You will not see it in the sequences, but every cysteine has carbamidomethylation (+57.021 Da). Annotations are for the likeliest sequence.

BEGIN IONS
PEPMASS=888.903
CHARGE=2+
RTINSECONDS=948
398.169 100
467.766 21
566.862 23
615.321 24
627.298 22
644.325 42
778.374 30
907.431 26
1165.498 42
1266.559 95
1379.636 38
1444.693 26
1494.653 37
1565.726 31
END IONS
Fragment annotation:
ion	m/z
b4	398.17
y10	1266.56
y9	1165.50
y11	1379.64
y12	1494.65
y13	1565.73
y6	778.37
y7	907.43
y5	615.32
PADITE internal	627.30
Proposed peptide: NPADITEEEYASFYK
Match confidence: 0.99
Lower-ranked matches: n/a
Modified residues: none
Chemical formula: C80H113N17O29
Calculated mass: 1775.7890 Da
Share of listed intensity explained: 80%
Cleavages seen: 8 of 14
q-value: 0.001
Order taken from the database: N1-P2, A11-K15

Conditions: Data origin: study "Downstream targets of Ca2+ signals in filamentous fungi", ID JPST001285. Sample conditions: organism: Aspergillus nidulans. The protease here was trypsin. Measured on Q Exactive (HCD).